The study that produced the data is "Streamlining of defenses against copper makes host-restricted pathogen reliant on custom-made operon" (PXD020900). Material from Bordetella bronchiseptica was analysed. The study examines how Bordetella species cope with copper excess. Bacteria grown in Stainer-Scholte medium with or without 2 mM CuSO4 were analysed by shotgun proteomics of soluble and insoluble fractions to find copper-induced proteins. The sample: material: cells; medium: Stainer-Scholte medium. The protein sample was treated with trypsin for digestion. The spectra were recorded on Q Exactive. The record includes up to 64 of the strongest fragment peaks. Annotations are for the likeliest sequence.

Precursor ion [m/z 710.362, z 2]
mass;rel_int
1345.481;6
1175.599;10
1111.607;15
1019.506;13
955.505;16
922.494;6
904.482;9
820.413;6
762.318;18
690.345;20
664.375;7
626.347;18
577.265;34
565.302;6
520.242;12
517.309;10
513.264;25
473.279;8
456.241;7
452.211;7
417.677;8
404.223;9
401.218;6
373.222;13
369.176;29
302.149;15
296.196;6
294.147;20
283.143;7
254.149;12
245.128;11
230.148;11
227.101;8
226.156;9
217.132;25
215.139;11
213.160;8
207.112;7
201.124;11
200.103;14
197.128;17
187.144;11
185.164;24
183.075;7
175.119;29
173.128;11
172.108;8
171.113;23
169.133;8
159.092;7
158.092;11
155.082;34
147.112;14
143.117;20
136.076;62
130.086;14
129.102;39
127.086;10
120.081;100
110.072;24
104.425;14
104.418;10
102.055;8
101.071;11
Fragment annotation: E immonium = 102.055 | F immonium = 120.081 | y1-H2O = 129.102 | y1-NH3 = 130.086 | y1 = 147.112 | a2 = 217.132 | y2-CH4SO = 230.148 | b2 = 245.128 | int PGV = 254.149 | y2 = 294.147 | b3 = 302.149 | int PGVD = 369.176 | a4 = 373.222 | b4 = 401.218 | y4-CH4SO = 456.241 | y5-CH4SO = 513.264 | y4 = 520.242 | y5 = 577.265 | y6-CH4SO = 626.347 | y6 = 690.345 | y8 = 904.482 | y9-CH4SO = 955.505 | y9 = 1019.506 | y11 = 1175.599
Ranking:
- FPGVDTILGPEM[+15.9949]K: near certain, 99%
Share of listed intensity explained: 48% | Observed mass: 1418.709 Da | Order taken from the database: F1-P2, T6-I7, P10-E11